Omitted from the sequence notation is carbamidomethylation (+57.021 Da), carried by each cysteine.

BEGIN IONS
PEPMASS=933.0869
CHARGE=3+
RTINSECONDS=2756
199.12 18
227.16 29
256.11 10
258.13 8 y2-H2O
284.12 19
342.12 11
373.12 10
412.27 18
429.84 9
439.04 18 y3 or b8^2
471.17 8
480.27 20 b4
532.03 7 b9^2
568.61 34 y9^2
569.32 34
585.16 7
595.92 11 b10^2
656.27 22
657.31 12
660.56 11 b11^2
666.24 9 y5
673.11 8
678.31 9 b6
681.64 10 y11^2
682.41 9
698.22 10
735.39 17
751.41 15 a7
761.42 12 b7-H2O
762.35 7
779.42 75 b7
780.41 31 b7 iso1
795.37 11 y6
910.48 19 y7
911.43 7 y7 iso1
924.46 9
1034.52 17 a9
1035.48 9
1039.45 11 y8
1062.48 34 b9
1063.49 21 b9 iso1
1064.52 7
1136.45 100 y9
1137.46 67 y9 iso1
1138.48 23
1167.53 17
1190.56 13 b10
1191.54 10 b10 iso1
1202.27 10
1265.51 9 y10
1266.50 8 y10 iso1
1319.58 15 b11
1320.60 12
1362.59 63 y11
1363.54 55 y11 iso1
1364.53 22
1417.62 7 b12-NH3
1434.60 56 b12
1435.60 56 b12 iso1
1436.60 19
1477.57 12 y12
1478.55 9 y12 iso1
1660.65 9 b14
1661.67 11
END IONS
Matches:
1. RPPEPTTPWQEDPEPEDENLYEK via the M+1 peak, probability 0.45
2. RPPEPTTPWQ(deam)EDPEPEDENLYEK, probability 0.25
3. none of these, probability 0.30
Either deamidation, or the instrument picked a heavier isotope.
Measured neutral mass: 2796.239 Da (M+1 peak)

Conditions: Sampled organism(s): Homo sapiens. Proteins were proteolysed with trypsin. These are HCD spectra acquired on Orbitrap Fusion Lumos. Fragment tolerance: 0.5 m/z.